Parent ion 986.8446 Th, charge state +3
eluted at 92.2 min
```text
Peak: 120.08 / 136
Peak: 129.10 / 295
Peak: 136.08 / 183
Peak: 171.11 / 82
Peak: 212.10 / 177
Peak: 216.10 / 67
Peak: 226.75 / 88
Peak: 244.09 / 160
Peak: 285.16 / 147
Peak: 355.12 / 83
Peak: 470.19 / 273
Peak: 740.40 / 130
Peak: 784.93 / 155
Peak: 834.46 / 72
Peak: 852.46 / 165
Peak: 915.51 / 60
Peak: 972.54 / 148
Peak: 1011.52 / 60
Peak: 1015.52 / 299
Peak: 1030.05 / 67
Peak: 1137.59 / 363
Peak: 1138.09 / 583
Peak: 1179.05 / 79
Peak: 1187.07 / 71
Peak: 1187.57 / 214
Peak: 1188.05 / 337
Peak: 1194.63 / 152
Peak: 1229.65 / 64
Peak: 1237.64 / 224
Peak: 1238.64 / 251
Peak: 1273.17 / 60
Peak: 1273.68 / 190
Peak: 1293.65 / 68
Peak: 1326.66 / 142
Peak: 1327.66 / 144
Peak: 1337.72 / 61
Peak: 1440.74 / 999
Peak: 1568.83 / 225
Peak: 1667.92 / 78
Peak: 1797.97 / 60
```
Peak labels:
- immonium F, 120.08
- immonium Y, 136.08
- b2, 171.11
- int PN, 212.10
- int SQ, 216.10
- int NE, 244.09
- b3, 285.16
- y14^2+, 784.93
- y15^2+, 834.46
- y8, 852.46
- y9, 1015.52
- y18^2+, 1030.05
- y20^2+, 1137.59
- y20^2+ isotope, 1138.09
- y11, 1229.65
- y22^2+, 1237.64
- y23^2+, 1273.17
- y12-NH3, 1326.66
- y12-NH3 isotope, 1327.66
- y13, 1440.74
- y14, 1568.83
- y15, 1667.92
Candidates:
#1 LGNEASISQYVEVKPNTIYSLTFGATR: probable, 90%
PTMs: none; Monoisotopic mass: 2957.5135 Da; Precursor mass error: -0.5 ppm; Bonds covered: 12 of 26; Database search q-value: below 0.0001; Species: Solanum lycopersicum; Order taken from the database: L1-G2, S6-I7, S8-Q9, Y10-E12, P15-N16, T17-I18, S20-R27

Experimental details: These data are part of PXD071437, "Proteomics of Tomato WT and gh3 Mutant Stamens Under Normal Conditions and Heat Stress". The sample comes from Solanum lycopersicum. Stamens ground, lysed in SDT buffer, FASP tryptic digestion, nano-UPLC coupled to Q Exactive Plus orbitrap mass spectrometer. Sample details: strain: Micro-Tom; material: stamens from 10 mm floral buds. The peptides result from digestion with trypsin.